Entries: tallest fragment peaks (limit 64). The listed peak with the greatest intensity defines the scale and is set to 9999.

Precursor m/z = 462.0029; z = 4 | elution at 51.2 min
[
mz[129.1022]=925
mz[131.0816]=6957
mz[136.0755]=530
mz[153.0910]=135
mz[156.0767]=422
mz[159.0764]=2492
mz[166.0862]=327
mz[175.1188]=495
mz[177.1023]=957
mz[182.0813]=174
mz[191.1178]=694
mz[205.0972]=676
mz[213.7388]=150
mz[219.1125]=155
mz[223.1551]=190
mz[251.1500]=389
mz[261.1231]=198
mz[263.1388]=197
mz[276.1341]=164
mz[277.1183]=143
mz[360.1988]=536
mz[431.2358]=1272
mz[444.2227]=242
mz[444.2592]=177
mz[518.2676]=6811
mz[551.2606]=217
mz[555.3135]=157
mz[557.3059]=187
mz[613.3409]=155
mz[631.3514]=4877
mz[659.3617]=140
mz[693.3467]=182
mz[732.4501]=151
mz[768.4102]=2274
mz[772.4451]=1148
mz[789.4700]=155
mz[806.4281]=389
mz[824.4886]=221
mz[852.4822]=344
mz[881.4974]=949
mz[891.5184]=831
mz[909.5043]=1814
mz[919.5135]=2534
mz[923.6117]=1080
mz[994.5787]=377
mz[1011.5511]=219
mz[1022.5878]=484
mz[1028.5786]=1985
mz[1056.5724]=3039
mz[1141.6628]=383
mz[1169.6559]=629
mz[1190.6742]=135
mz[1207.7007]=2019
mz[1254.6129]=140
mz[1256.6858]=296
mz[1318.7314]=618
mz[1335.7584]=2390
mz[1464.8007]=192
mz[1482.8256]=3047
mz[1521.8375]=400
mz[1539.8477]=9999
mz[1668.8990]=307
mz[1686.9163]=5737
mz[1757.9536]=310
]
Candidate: SAFGFQGRLLHLSAGQR, very high
Modified residues: none
Explained intensity: 73%
Bond coverage: 14 of 16
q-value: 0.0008
Protein: Tumor necrosis factor ligand superfamily member 9 (TNFSF9, P41273)
Protein's organism: Homo sapiens
Measured neutral mass: 1843.982 Da
Order taken from the database: G7-R8, G15-Q16
Matched peaks: 175.1188 (y1); 360.1988 (y3); 431.2358 (y4); 518.2676 (y5); 631.3514 (y6); 768.4102 (y7); 881.4974 (y8); 994.5787 (y9); 1207.7007 (y11); 1335.7584 (y12); 1482.8256 (y13); 1539.8477 (y14); 1686.9163 (y15); 1757.9536 (y16); 159.0764 (b2); 613.3409 (y6-H2O); 1190.6742 (y11-NH3); 1318.7314 (y12-NH3); 1521.8375 (y14-H2O); 1668.8990 (y15-H2O); 131.0816 (a2); 177.1023 (internal-FG-CO); 191.1178 (internal-AF-CO); 205.0972 (internal-FG); 219.1125 (internal-AF); 223.1551 (internal-LH-CO); 251.1500 (internal-LH); 276.1341 (internal-FQ)

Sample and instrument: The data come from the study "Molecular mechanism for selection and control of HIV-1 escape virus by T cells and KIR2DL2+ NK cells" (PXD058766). Organisms in this study: Homo sapiens and Human immunodeficiency virus 1. The analysis was done without digesting the sample with a protease. These spectra were measured on Q Exactive HF.